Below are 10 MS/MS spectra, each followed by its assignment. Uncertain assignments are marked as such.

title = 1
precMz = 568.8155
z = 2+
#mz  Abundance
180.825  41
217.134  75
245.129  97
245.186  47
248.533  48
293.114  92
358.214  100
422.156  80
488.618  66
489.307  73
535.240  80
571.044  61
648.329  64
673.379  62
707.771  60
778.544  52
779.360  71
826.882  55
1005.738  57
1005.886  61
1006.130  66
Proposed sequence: not identified
Neutral mass: 1135.616 Da

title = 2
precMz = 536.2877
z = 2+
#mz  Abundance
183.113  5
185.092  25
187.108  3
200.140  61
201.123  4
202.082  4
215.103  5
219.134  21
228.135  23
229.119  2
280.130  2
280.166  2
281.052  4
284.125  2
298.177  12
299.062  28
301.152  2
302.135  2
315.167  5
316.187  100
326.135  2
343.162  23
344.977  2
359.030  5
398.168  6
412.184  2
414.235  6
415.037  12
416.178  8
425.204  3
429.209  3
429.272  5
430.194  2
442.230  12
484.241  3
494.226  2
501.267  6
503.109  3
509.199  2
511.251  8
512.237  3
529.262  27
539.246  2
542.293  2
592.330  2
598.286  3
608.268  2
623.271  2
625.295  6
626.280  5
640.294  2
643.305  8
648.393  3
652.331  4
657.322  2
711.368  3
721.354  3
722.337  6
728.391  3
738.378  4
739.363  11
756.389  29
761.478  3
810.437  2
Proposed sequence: not identified
Neutral mass: 1070.561 Da

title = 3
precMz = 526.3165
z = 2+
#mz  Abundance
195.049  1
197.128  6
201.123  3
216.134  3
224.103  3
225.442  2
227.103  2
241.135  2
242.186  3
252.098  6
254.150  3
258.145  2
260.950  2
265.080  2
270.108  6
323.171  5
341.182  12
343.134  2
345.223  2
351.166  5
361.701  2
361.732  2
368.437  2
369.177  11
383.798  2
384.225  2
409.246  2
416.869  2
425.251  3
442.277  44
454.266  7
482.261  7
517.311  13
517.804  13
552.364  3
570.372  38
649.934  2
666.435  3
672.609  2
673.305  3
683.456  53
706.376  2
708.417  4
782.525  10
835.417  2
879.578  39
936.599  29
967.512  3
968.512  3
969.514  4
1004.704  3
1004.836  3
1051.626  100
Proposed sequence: not identified
Neutral mass: 1050.618 Da

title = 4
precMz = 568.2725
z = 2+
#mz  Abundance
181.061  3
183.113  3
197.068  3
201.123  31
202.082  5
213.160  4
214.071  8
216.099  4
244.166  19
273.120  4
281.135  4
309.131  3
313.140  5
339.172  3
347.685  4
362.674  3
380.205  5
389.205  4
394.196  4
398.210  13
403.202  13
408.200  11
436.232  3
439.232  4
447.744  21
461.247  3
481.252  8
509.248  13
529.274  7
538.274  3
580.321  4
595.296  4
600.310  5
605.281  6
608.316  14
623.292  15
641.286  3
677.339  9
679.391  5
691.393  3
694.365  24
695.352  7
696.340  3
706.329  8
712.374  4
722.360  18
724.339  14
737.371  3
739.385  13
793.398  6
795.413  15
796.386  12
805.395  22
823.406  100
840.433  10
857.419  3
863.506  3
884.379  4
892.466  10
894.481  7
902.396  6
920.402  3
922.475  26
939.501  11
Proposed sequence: unidentified
Neutral mass: 1134.530 Da

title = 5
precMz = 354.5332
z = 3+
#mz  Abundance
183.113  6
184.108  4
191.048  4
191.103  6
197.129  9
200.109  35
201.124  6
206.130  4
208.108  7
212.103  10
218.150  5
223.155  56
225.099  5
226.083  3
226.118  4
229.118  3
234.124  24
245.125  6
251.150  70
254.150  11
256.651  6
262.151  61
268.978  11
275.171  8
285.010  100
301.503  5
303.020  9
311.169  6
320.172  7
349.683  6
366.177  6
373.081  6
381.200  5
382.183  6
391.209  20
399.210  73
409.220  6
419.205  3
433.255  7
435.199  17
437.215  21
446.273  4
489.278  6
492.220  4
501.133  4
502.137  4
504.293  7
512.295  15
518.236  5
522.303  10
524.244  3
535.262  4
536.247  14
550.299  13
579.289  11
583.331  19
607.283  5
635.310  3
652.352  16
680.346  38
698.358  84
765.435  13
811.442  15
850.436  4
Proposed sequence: unidentified
Neutral mass: 1060.578 Da

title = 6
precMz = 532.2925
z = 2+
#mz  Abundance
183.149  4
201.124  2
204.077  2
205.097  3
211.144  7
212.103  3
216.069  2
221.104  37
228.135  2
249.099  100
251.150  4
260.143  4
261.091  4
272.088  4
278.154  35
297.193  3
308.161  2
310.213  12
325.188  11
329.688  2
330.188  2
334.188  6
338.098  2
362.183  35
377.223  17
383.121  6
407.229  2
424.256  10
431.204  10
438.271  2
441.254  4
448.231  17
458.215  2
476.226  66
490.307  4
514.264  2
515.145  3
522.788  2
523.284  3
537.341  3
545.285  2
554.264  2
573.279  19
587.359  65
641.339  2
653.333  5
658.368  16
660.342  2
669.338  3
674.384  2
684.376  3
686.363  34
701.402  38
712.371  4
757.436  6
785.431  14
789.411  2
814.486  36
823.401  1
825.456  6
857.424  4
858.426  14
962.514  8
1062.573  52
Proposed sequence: no reliable match
Neutral mass: 1062.570 Da

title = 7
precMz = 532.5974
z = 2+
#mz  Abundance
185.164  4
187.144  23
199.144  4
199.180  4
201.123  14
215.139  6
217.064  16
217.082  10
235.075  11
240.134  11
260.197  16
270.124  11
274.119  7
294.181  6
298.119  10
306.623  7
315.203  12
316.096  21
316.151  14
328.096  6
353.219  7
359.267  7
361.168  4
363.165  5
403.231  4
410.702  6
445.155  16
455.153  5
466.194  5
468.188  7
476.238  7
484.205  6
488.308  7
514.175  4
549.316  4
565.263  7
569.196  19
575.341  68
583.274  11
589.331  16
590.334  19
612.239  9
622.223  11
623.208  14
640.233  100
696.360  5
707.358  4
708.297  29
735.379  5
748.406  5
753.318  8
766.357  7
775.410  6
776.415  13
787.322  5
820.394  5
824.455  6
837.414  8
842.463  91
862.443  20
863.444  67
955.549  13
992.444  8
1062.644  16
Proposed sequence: no confident match
Neutral mass: 1063.180 Da

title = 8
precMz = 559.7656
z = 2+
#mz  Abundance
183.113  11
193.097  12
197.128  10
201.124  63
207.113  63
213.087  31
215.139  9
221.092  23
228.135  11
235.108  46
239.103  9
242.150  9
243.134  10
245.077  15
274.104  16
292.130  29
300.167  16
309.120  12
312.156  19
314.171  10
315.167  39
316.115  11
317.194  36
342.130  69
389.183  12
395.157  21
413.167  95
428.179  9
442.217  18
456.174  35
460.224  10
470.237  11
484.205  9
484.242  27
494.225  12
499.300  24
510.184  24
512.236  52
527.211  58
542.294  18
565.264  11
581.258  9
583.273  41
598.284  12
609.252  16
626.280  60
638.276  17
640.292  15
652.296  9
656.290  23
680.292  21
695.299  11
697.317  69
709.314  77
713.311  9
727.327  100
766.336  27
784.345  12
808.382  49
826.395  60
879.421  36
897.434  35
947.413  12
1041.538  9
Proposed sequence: no confident match
Neutral mass: 1117.517 Da

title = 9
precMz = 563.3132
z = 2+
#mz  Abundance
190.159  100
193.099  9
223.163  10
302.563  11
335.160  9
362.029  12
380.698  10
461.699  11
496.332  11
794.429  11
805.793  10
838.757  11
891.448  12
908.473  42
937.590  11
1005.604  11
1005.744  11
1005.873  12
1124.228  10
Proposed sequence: not identified
Neutral mass: 1124.612 Da

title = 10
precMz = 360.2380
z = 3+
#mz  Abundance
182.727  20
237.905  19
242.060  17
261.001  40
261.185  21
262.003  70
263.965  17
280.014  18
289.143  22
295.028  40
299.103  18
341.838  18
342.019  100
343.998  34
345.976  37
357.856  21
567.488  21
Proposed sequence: not identified
Neutral mass: 1077.692 Da

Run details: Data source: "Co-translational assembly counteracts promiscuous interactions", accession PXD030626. The analysed material came from Saccharomyces cerevisiae. Sample details: material: affinity pull-down eluate. Protein cleavage by trypsin. The instrument used was Orbitrap Fusion Lumos. Processing: isotope clusters collapsed and converted to charge 1; other peaks left as measured.